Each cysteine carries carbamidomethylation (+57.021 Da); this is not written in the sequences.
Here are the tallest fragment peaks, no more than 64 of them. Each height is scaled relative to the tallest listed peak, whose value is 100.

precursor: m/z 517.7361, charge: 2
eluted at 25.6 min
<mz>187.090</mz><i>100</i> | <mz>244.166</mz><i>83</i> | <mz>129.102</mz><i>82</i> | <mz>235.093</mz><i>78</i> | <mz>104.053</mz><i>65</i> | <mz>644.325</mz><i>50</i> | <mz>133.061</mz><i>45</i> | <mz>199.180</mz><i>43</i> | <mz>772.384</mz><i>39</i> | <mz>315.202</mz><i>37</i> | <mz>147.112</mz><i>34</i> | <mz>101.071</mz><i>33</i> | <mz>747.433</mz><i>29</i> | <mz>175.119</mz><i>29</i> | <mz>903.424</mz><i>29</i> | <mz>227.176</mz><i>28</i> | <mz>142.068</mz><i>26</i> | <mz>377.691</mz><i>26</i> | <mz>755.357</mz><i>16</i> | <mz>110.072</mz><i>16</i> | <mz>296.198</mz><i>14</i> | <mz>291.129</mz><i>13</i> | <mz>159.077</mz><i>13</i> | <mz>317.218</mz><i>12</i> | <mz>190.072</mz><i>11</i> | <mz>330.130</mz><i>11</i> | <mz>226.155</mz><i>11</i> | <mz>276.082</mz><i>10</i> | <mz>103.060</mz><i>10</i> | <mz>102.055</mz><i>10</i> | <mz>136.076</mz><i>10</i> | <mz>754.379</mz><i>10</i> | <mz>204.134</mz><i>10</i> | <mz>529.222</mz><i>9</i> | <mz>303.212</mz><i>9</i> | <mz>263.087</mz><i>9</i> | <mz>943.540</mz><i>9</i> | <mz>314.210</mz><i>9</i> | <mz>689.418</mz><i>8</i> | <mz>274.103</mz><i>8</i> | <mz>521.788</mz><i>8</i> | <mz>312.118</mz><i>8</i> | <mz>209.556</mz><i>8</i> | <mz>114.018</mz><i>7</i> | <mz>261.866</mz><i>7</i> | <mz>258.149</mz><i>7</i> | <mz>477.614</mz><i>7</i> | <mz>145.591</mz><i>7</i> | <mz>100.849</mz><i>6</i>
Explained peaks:
  147.112 y1 +K
  244.166 y2 +P
  315.202 y3 +A
  644.325 y6 +AEE
  772.384 y7 +Q
  903.424 y8 +M
  263.087 b2 +MM
  129.102 y1-H2O
  226.155 y2-H2O
  754.379 y7-H2O
  755.357 y7-NH3
  377.691 y7-H2O++
  235.093 a2
  312.118 int. AEE-H2O
  330.130 int. AEE
  101.071 immonium Q
  102.055 immonium E
  104.053 immonium M
Suggested sequence: MMQAEEAPK
Chance of being right: 0.99
Modified residues: none
Elemental formula: C42H71N11O15S2
Precursor mass error: +0.4 ppm
Explained intensity: 54%
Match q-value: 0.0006
Protein: Calcium-transporting ATPase type 2C member 1 (ATP2C1, P98194)
Neutral mass: 1033.458 Da

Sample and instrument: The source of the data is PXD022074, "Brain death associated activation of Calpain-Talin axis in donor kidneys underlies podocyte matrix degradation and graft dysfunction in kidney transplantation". Organism: Homo sapiens. The peptides result from digestion with trypsin. Measurements were performed with Q Exactive HF as the instrument.